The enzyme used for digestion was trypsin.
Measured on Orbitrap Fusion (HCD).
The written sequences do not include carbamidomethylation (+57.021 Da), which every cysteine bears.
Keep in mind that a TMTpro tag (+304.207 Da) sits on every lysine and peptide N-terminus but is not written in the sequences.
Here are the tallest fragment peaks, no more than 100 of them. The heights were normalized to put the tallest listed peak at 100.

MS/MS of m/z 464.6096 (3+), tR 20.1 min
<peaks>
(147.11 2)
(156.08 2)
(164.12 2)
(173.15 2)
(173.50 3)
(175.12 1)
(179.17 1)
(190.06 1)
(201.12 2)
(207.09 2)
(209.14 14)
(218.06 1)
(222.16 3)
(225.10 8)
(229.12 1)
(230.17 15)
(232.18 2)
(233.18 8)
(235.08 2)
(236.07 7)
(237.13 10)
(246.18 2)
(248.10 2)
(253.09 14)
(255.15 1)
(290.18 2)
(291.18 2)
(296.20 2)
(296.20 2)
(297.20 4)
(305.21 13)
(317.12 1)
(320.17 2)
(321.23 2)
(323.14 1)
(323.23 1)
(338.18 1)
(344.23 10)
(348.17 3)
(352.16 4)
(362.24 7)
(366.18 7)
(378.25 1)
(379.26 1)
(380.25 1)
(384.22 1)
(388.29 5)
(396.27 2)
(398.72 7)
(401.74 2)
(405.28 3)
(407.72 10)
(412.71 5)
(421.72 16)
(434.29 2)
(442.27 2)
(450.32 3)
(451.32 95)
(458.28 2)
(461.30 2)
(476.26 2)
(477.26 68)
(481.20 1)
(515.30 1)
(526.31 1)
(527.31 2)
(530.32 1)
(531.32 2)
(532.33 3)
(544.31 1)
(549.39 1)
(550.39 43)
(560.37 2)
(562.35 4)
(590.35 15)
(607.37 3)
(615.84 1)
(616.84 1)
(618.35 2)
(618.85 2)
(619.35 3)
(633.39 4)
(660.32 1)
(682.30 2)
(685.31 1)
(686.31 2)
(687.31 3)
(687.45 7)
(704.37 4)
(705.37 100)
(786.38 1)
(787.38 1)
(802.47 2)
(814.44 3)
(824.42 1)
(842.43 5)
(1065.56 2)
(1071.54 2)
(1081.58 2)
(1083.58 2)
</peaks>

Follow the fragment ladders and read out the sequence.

The neutral mass is 1390.807 Da for the 3+ precursor at m/z 464.6096.

Reading the y ions from the C-terminus, with water plus a proton (19.018) as the start:
y1 451.32: +432.30 = K(+304.21)
y2 550.39: +99.07 = V
y3 687.45: +137.06 = H
y4 802.47: +115.02 = D
Gap from the last y ion to MH+: 589.34 = a mass that would fit E + R, or V + W, after taking off the terminal +304.21

b series read N-terminus first; origin at a proton (1.007):
b1 362.24: +361.23 = G with the terminal +304.21
b2 477.26: +115.02 = D
b3 590.35: +113.09 = L/I
b4 705.37: +115.02 = D
b5 842.43: +137.06 = H
What is left from the last b ion to MH+ less water: 531.37 = a mass that would fit K(+304.21) + V

The assignment is GDIDHVK, and calculation gives its mass as 1390.807 Da. Caveat: nothing in these steps tells L from I.

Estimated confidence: 0.99
Peak labels: 201.12 -> int DI-CO, 209.14 -> int HV-CO, 225.10 -> int DH-CO, 229.12 -> int DI, 237.13 -> int HV, 253.09 -> int DH, 305.21 -> cleaved tag, 344.23 -> y3++, 352.16 -> int DHV, 362.24 -> b1, 366.18 -> int IDH, 401.74 -> y4++, 412.71 -> b5-H2O++, 421.72 -> b5++, 434.29 -> y1-NH3, 451.32 -> y1, 458.28 -> y5++, 477.26 -> b2, 481.20 -> int DIDH, 550.39 -> y2, 562.35 -> a3, 590.35 -> b3, 687.45 -> y3, 705.37 -> b4, 802.47 -> y4, 814.44 -> a5, 824.42 -> b5-H2O, 842.43 -> b5